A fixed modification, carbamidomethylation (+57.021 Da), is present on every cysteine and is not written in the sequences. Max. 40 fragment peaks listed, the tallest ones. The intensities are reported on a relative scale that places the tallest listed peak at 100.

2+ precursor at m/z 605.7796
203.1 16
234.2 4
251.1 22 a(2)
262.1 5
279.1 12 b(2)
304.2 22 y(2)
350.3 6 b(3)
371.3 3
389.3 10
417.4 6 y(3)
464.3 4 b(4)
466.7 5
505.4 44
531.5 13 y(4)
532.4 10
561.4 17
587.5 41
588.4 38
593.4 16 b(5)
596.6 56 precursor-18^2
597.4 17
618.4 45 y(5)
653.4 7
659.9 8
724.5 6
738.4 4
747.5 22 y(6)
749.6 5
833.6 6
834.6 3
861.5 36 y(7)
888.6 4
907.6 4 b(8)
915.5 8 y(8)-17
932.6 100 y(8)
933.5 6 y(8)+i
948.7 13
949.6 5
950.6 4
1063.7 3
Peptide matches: {"FMANESNIER": "confident, 99%"}
Modifications: none
Formula: C50H79N15O18S
Theoretical neutral mass: 1209.5448 Da
Mass error: -0.1 ppm
Cleavages seen: 7 of 9
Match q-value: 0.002
Termini: one end was not made by the enzyme
Residues whose order the peaks leave open: F1-M2, E9-R10

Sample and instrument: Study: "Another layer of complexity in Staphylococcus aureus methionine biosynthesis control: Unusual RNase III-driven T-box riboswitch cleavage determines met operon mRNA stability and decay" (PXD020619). Taxon: Staphylococcus aureus subsp. aureus str. Newman. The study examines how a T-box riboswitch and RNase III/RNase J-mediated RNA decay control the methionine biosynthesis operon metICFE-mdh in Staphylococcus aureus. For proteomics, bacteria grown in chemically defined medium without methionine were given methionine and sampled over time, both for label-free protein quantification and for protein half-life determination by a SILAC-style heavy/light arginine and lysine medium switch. Experimental condition: strain: Newman; material: cells; medium: chemically defined medium without methionine; treatment: methionine addition after methionine deprivation; dose: 10 mM methionine. The proteins had been digested by trypsin. Low-resolution MS/MS; allow 0.5 m/z on fragment masses.